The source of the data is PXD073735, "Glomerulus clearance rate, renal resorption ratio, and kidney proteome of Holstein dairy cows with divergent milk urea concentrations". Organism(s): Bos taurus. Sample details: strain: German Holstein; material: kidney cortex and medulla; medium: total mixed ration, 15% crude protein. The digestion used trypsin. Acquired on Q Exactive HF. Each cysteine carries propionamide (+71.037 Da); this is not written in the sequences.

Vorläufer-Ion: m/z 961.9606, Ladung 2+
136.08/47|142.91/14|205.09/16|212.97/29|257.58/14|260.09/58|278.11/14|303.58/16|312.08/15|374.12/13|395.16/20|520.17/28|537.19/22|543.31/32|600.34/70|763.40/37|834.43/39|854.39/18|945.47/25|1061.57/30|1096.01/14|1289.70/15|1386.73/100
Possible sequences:
#1 SGDYNPDLVQAYGPGLEK	probable
PTMs: none
Formula: C85H127N21O30
Calculated mass: 1921.9058 Da
Mass error: +0.5 ppm
Intensity explained: 75%
Bonds covered: 8 of 17
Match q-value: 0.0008
Taxon: Bos taurus
Observed mass: 1921.907 Da
Fragment matches:
imm Y: 136.08
b3: 260.09
internal YN: 278.11
b5-17: 520.17
b5: 537.19
y5: 543.31
y6: 600.34
y7: 763.40
y8: 834.43
y9-17: 945.47
y10: 1061.57
y12: 1289.70
y13: 1386.73